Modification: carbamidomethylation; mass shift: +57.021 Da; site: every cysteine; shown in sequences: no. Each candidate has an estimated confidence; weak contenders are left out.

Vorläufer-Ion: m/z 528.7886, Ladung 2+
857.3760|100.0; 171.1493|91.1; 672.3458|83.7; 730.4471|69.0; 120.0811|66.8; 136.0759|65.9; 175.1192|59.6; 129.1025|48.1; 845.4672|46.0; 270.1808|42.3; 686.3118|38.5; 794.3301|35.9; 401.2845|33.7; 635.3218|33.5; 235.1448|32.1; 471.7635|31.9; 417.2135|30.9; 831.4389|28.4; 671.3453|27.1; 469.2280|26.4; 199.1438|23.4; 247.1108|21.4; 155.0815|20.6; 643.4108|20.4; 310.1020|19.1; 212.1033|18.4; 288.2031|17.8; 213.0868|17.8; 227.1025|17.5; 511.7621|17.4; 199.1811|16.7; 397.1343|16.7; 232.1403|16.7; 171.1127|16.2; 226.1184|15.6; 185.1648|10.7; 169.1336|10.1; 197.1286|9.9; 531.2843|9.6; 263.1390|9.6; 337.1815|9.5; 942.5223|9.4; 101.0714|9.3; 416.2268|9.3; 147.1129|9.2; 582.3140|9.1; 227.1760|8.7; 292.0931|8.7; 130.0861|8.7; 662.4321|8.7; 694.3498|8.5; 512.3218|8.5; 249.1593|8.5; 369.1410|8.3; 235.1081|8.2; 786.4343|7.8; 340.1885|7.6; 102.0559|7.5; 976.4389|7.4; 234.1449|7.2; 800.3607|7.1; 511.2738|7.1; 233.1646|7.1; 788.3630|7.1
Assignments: 102.06 = imm(E) | 175.12 = y1 | 212.10 = b2 | 288.20 = y2 | 310.10 = b3-NH3 | 397.13 = b4-NH3 | 401.28 = y3 | 471.76 = y8^2 | 512.32 = y4-H2O | 643.41 = y5 | 730.45 = y6 | 845.47 = y7 | 942.52 = y8
Peptide call: NPDSLELIR, 99%
Mods: none; Molecular formula: C45H77N13O16; Theoretical neutral mass: 1055.5611 Da; Mass error: +1.4 ppm; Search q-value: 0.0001; Protein: Argininosuccinate lyase (ASL, P04424); Location: 289-297; Measured neutral mass: 1055.563 Da

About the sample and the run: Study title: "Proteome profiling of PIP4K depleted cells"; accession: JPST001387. The sample was sourced from Homo sapiens. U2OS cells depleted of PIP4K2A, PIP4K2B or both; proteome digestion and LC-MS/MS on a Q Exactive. The sample: strain: U2OS; material: cells. Digestion protease: trypsin. The mass spectrometer was Q Exactive.